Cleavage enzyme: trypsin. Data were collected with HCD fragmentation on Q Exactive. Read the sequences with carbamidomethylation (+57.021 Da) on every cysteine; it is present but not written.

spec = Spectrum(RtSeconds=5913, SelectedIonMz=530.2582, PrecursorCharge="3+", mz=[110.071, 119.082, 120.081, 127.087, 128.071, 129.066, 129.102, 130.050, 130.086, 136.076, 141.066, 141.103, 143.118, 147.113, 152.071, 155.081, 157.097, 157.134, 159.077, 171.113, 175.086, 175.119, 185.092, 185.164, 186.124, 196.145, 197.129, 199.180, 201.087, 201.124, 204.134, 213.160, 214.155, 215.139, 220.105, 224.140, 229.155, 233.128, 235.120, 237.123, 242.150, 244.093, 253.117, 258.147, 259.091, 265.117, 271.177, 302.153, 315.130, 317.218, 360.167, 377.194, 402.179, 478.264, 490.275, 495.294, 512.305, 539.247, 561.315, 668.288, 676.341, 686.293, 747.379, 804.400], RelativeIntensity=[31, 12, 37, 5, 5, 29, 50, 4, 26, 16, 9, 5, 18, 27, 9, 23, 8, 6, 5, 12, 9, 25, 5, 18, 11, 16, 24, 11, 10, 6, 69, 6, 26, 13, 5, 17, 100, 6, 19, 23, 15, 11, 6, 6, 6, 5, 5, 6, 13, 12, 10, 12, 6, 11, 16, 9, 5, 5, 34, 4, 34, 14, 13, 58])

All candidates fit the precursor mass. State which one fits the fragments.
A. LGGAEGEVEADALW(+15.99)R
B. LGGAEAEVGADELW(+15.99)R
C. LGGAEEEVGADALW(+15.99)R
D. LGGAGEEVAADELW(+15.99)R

C, peptide LGGAEEEVGADALW(+15.99)R. Per candidate, the matched b and y ions number 7 for A, 4 for B, 9 for C and 4 for D.

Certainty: 90%
Marked peaks: [(804.40, "y7"), (561.32, "y4"), (676.34, "y5"), (175.12, "y1"), (143.12, "a2"), (490.28, "y3"), (686.29, "b7"), (747.38, "y6"), (315.13, "internal GGAE"), (377.19, "y2"), (171.11, "b2"), (244.09, "internal GAD"), (360.17, "y2-NH3"), (539.25, "b6-H2O"), (668.29, "b7-H2O")]